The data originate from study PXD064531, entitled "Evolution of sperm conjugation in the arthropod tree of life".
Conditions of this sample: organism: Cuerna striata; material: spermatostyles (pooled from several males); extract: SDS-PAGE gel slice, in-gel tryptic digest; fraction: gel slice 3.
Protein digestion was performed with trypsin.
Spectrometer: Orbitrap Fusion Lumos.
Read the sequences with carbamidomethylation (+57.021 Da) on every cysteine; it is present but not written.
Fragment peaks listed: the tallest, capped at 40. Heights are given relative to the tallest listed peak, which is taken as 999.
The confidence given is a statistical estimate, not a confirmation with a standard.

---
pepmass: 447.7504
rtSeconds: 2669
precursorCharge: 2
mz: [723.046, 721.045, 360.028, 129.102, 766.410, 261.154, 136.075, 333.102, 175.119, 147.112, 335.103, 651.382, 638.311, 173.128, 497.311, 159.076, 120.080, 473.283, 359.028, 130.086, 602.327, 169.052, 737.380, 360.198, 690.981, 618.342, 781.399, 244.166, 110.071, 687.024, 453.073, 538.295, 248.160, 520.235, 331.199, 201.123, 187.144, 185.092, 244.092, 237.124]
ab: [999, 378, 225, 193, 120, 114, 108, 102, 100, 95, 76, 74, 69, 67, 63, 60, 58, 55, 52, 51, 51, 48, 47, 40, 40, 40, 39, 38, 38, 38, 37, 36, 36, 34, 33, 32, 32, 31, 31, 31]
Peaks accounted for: 147.11 is y1 | 618.34 is y6 | 781.40 is y7 | 129.10 is y1-H2O | 130.09 is y1-NH3 | 136.08 is imm Y
Best match: LYVVEGSK (90%)
Chemical formula: C41H67N9O13 | Calculated mass: 893.4858 Da | Mass error: +0.5 ppm | Explained intensity: 14% | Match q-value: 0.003